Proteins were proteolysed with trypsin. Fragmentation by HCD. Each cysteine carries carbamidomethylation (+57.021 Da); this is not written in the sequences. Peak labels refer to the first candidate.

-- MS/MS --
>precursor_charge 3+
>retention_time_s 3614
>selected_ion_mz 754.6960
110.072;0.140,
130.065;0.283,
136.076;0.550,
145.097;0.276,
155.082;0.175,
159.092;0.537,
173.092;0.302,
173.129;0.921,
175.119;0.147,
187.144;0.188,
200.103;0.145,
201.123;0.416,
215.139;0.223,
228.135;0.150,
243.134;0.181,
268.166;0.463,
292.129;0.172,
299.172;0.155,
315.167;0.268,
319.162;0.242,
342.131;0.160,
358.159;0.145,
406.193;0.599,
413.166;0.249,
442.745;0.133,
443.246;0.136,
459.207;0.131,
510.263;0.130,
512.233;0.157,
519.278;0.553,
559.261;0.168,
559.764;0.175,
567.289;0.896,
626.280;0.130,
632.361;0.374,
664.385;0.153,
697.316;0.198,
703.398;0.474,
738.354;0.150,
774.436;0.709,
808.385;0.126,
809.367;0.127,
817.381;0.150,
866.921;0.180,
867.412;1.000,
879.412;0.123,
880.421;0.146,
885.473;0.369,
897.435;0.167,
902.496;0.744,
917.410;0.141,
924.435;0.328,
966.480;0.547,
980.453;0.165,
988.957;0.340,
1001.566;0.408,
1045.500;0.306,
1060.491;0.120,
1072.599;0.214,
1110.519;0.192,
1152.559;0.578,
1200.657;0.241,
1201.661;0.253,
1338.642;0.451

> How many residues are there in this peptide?
It contains 19 residues.

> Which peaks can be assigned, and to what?
175.119: y1, 510.263: y4, 567.289: y5, 867.412: y7, 966.480: y8, 1152.559: y9, 1338.642: y10, 738.354: y11++, 817.381: y13++, 866.921: y14++, 988.957: y16++, 1045.500: y17++, 173.092: b2, 924.435: b9, 1110.519: b10, 808.385: y13-H2O++, 980.453: y16-NH3++, 155.082: b2-H2O, 268.166: b3-H2O, 512.233: b5-H2O, 145.097: a2, 187.144: internal-TL-CO, 215.139: internal-TL, 243.134: internal-LE, 292.129: internal-GYA, 358.159: internal-LED, 459.207: internal-TLED, 110.072: imm. H, 136.076: imm. Y, 159.092: imm. W

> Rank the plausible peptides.
ATLEDVASHWWVNWGYATR (0.99)

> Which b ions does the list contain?
b2, b9 and b10.

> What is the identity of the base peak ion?
The peak at m/z 867.412 is y7: the last 7 residues (NWGYATR), charge 1+.

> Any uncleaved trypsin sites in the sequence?
The peptide contains none.

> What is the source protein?
NUAK family SNF1-like kinase 2 (NUAK2, Q9H093), residues 292 to 310.